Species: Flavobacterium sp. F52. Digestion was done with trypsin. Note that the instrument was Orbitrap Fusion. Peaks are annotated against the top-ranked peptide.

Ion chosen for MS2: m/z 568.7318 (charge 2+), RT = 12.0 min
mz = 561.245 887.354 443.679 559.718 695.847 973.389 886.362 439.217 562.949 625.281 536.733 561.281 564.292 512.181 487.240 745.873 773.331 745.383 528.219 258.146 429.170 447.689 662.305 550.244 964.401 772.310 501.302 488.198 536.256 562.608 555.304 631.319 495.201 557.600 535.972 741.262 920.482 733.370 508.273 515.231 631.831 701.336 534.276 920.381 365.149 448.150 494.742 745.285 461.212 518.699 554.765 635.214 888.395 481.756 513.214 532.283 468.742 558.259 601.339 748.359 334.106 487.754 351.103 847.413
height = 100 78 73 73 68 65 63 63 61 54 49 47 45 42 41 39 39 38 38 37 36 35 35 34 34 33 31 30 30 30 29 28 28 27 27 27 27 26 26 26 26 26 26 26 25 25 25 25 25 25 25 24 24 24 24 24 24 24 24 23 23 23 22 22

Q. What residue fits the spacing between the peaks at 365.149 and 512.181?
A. They sit 147.032 apart, and that matches methionine (M) with oxidation (residue mass 147.035).

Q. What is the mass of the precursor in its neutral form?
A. (m/z − 1.00728) × 2 = 1135.449 Da.

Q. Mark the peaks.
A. 443.679 y7^2+; 559.718 p-H2O^2+; 973.389 y8; 886.362 y7; 439.217 y3; 625.281 y5; 536.733 p-CH4SO^2+; 512.181 b4; 258.146 y2-H2O; 550.244 y4-H2O; 772.310 y6; 495.201 b8^2+; 365.149 b3; 448.150 internal-NM[Oxidation]GE; 334.106 internal-M[Oxidation]GE

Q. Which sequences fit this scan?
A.
* YSNM[Oxidation]GEYKE 0.99